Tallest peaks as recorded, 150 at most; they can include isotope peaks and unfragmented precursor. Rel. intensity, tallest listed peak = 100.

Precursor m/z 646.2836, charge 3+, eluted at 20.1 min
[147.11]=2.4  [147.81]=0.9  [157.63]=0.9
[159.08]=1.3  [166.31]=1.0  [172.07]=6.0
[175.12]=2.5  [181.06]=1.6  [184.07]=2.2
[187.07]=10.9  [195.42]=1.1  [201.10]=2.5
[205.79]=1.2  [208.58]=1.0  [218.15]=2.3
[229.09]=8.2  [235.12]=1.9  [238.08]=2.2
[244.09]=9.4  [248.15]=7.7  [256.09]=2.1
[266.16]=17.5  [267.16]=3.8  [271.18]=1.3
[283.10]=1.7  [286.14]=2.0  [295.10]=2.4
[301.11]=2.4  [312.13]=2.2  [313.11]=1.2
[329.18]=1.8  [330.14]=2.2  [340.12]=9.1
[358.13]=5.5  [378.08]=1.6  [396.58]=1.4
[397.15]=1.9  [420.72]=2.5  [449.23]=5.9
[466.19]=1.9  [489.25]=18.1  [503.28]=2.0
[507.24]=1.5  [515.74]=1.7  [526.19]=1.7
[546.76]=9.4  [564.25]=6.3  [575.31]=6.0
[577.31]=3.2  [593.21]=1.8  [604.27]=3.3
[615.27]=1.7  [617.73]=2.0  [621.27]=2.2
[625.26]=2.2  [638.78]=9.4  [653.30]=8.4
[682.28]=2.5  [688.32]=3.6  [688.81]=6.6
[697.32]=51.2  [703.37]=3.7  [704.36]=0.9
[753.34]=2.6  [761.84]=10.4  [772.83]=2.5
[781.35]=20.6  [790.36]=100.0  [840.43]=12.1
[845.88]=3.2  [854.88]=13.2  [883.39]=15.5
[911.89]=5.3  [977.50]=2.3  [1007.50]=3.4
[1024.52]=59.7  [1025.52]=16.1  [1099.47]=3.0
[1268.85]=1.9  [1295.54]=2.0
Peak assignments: 147.11 is y1+ +K, 218.15 is y2+ +A, 575.31 is y5+ +TQQ, 703.37 is y6+ +Q, 840.43 is y7+ +H, 420.72 is y7++, 977.50 is y8+ +H, 489.25 is y8++, 546.76 is y9++ +D, 604.27 is y10++ +D, 697.32 is y12++ +VS, 761.84 is y13++ +E, 790.36 is y14++ +G, 854.88 is y15++ +E, 883.39 is y16++ +G, 911.89 is y17++ +G, 172.07 is b3+ +GGG, 229.09 is b4+ +G, 358.13 is b5+ +E, 617.73 is b13++, 329.18 is y3-NH3+, 638.78 is y11-H2O++, 688.32 is y12-H2O++, 688.81 is y12-NH3++, 753.34 is y13-NH3++, 781.35 is y14-H2O++, 845.88 is y15-H2O++, 340.12 is b5-H2O+, 397.15 is b6-H2O+, 526.19 is b7-H2O+, 625.26 is b8-H2O+, 201.10 is a4+, 330.14 is a5+, 159.08 is internal GE-CO, 187.07 is internal GE, 244.09 is internal GGE, 286.14 is internal GEV, 301.11 is internal GGGE
Best hit: GGGGEGEVSDDHHQTQQAK
P(correct): 99%
Elemental formula: C76H117N27O33
Precursor error: -0.9 ppm
Explained intensity: 66%
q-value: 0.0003
Order taken from the database: V8-S9, T15-Q17

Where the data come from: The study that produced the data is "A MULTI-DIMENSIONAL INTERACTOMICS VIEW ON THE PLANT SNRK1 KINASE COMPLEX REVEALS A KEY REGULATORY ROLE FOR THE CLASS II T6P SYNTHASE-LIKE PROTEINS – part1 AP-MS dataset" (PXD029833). Species: Arabidopsis thaliana. The enzyme used for digestion was trypsin.